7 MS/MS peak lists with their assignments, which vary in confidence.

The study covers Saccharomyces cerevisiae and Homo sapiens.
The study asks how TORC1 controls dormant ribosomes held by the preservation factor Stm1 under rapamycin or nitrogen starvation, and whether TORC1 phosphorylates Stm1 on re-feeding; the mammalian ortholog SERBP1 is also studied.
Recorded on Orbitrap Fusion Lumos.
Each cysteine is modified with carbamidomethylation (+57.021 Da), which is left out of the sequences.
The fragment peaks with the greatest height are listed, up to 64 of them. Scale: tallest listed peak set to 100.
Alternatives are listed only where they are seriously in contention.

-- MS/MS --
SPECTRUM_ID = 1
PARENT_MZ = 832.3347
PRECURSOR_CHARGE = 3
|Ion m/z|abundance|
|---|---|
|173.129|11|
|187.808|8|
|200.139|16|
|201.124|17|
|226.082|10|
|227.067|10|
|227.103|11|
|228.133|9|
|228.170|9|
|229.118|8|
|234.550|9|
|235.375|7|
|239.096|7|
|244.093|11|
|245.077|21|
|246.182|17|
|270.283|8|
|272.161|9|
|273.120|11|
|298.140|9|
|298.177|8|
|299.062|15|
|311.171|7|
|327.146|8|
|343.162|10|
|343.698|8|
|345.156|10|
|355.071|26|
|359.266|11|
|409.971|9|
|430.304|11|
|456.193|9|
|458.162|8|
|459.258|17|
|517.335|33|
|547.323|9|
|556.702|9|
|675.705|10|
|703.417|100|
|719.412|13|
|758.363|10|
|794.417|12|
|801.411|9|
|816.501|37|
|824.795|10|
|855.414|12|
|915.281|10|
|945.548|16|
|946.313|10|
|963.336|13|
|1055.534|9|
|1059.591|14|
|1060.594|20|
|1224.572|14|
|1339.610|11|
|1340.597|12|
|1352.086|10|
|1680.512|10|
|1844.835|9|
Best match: ASNFDS[+79.9663]DDEMDENEIWSALVK, 85%; alternatively AS[+79.9663]NFDSDDEMDENEIWSALVK, 15%
Theoretical neutral mass: 2493.9883 Da; Precursor error: -2.4 ppm; Neutral mass: 2493.982 Da
Fragment assignments (first sequence): y2-H2O (228.170) | y2 (246.182) | int(SAL) (272.161) | b3 (273.120) | int(WSA-H2O) (327.146) | y6-NH3++ (343.698) | int(WSA) (345.156) | y3 (359.266) | y4 (430.304) | y5 (517.335) | y6 (703.417) | y7 (816.501) | y8 (945.548) | b9-H3PO4 (963.336) | y9 (1059.591)

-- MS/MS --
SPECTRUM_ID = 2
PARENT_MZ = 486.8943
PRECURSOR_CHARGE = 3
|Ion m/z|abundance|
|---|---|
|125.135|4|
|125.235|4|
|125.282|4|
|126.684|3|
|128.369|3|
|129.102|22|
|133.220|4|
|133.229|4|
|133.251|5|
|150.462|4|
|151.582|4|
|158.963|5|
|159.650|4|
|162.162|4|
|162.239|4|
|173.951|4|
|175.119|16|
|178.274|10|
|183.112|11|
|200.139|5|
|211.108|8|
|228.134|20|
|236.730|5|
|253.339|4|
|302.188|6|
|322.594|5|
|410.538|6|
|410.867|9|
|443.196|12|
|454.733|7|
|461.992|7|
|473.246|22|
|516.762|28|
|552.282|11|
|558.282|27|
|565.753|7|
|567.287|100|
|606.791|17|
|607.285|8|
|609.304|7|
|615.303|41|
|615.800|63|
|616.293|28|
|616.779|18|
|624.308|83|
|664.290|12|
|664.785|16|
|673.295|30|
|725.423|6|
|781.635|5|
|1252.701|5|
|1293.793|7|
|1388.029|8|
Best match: INTSS[+79.9663]SADRGSKR, 65%; alternatively INTSSS[+79.9663]ADRGSKR, 25%
Neutral mass: 1457.661 Da
Fragment assignments (first sequence): y1 (175.119) | a2 (200.139) | b2-NH3 (211.108) | b2 (228.134) | y5++ (302.188) | y9-H3PO4++ (473.246) | y10-H3PO4++ (516.762) | y10++ (565.753) | y11-H3PO4++ (567.287) | y12-H3PO4++ (624.308) | y12-H2O++ (664.290) | y12-NH3++ (664.785) | y12++ (673.295)

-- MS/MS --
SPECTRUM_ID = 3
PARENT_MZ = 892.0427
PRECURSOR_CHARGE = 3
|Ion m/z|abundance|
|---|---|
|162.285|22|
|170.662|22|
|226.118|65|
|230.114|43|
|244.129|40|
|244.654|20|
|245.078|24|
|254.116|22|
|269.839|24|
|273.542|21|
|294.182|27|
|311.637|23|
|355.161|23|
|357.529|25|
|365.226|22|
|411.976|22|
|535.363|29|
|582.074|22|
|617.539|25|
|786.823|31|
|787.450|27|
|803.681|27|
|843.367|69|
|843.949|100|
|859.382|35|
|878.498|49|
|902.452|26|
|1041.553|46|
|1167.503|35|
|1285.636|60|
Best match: none found
Neutral mass: 2673.106 Da

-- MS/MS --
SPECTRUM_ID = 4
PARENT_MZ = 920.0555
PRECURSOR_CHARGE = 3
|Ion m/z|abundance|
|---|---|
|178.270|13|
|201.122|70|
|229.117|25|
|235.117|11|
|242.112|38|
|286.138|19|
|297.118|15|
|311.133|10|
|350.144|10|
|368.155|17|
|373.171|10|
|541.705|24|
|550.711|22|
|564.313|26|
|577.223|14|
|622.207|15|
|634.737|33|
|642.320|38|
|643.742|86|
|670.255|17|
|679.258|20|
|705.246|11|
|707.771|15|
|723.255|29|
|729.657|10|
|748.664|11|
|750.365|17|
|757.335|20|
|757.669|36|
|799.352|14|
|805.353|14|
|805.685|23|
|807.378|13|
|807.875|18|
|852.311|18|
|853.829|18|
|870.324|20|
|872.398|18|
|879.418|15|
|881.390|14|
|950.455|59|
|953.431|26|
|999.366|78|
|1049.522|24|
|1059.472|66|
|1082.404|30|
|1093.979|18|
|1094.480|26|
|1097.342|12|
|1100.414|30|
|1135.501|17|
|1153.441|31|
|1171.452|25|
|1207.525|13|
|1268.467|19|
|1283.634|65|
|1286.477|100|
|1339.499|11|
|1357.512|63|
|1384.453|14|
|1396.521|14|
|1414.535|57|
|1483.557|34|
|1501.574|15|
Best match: DIGSTS[+79.9663]PDYENSEPHVAEADFLER, 95%
Theoretical neutral mass: 2757.1443 Da; Precursor error: +0.1 ppm; Neutral mass: 2757.145 Da
Fragment assignments: a2 (201.122) | b2 (229.117) | b3 (286.138) | b4 (373.171) | y4 (564.313) | y11++ (642.320) | y14++ (807.378) | y14++ isotope (807.875) | y7 (879.418) | y8 (950.455) | y16++ (953.431) | y9 (1049.522) | y18++ (1059.472) | y19-H3PO4++ (1093.979) | y19-H3PO4++ isotope (1094.480) | b21++ (1171.452) | y11 (1283.634)

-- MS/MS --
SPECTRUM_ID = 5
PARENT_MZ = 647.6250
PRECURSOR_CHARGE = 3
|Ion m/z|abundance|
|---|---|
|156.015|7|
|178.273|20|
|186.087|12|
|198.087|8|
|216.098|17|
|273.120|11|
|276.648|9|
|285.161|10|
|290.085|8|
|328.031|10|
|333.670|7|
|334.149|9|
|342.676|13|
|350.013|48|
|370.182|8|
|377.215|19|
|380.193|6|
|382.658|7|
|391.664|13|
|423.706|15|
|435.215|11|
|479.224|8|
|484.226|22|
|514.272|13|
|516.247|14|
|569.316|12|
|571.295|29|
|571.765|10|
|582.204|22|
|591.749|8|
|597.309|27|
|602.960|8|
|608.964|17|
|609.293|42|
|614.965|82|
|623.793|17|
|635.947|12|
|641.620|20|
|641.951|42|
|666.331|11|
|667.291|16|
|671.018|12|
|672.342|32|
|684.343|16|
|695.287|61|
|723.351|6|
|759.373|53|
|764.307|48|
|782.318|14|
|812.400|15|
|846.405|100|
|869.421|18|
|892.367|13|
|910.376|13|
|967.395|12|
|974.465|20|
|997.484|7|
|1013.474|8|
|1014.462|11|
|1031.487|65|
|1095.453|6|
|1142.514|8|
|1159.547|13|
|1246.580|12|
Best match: RS[+79.9663]GSNISQGQSSTGHTTR, 50%; alternatively RSGS[+79.9663]NISQGQSSTGHTTR, 45%
Neutral mass: 1939.853 Da
Fragment assignments (first sequence): int(QG) (186.087) | int(SQ-H2O) (198.087) | int(SQ) (216.098) | int(SQG) (273.120) | b7-H3PO4++ (342.676) | b4-H3PO4 (370.182) | y3 (377.215) | y7++ (380.193) | b7-H2O++ (382.658) | b7++ (391.664) | y8++ (423.706) | b9-H3PO4++ (435.215) | y9-NH3++ (479.224) | b5-H3PO4 (484.226) | y4 (514.272) | y10++ (516.247) | y5 (571.295) | y11-NH3++ (571.765) | b5 (582.204) | b11++ (591.749) | b6-H3PO4 (597.309) | prec-H3PO4+++ (614.965) | y12++ (623.793) | prec-H2O+++ (641.620) | prec-NH3+++ (641.951) | a6 (667.291) | y6 (672.342) | b7-H3PO4 (684.343) | b6 (695.287) | y7 (759.373) | b7-H2O (764.307) | b7 (782.318) | b8-H3PO4 (812.400) | y8 (846.405) | b9-H3PO4 (869.421) | b8-H2O (892.367) | b8 (910.376) | b9 (967.395) | y9 (974.465) | b10-H3PO4 (997.484) | y10-H2O (1013.474) | y10-NH3 (1014.462) | y10 (1031.487) | b10 (1095.453) | y11-NH3 (1142.514) | y11 (1159.547) | y12 (1246.580)

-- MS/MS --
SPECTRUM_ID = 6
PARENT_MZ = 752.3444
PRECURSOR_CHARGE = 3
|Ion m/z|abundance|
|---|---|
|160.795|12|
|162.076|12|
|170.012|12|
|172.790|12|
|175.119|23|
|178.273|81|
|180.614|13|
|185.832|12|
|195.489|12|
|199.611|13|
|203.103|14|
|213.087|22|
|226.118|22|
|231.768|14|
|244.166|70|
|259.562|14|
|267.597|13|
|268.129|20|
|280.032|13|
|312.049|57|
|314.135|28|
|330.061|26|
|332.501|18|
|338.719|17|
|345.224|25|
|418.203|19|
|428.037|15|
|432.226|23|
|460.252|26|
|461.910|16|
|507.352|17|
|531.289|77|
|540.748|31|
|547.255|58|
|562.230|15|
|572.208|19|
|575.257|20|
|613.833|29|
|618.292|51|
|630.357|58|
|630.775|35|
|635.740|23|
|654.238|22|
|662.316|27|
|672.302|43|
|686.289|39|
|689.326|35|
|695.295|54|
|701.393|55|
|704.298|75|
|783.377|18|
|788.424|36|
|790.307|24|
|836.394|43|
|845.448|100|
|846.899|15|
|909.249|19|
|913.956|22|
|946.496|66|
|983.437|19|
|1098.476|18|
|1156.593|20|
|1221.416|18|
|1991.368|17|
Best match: ETTPQSSNS[+79.9663]PSITGSAVADVAR, 30%; alternatively ETTPQSSNSPS[+79.9663]ITGSAVADVAR, 30%; alternatively ETT[+79.9663]PQSSNSPSITGSAVADVAR, 10%; alternatively ETTPQS[+79.9663]SNSPSITGSAVADVAR, 5%
Neutral mass: 2254.011 Da
Fragment assignments (first sequence): y1 (175.119) | a2 (203.103) | b2-H2O (213.087) | b3-H2O (314.135) | y3 (345.224) | y4 (460.252) | y5 (531.289) | y6 (630.357) | y7 (701.393) | y8 (788.424) | y9 (845.448) | y10 (946.496) | b11-H3PO4 (1098.476)

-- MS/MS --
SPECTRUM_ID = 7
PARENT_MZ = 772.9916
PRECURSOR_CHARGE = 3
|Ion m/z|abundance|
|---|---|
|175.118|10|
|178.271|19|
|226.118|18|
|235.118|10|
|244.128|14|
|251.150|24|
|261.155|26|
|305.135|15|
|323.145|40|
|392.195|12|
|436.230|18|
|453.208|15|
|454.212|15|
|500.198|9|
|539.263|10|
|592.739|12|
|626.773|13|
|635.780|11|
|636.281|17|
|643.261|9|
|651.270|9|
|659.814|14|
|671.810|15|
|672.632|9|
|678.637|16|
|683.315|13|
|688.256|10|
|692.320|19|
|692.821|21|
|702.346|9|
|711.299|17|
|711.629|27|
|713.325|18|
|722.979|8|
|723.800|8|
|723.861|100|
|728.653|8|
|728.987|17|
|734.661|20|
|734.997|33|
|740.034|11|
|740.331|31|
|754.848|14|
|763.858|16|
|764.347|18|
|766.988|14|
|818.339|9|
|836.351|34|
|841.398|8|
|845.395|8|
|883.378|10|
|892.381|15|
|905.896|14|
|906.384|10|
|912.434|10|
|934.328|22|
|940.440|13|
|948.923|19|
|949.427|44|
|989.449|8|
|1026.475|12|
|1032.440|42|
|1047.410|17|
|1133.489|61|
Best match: NAHISS[+79.9663]EDIHTGFDSSFMNK, 50%; alternatively NAHIS[+79.9663]SEDIHTGFDSSFMNK, 45%
Neutral mass: 2315.953 Da
Fragment assignments (first sequence): y2-NH3 (244.128) | int(HI) (251.150) | y2 (261.155) | b3-H2O (305.135) | b3 (323.145) | y3 (392.195) | b4 (436.230) | y4 (539.263) | b10++ (592.739) | y11-H2O++ (626.773) | y11++ (635.780) | y11++ isotope (636.281) | b11++ (643.261) | y12-H2O++ (683.315) | y12++ (692.320) | y12++ isotope (692.821) | y18+++ (711.299) | y18+++ isotope (711.629) | y6 (713.325) | prec-H3PO4+++ (740.331) | prec-H2O+++ (766.988) | b8-H3PO4 (836.351) | y16-H3PO4++ (892.381) | b8 (934.328) | y17-H3PO4++ (948.923) | b9-H3PO4 (949.427) | y9 (1032.440) | b9 (1047.410) | y10 (1133.489)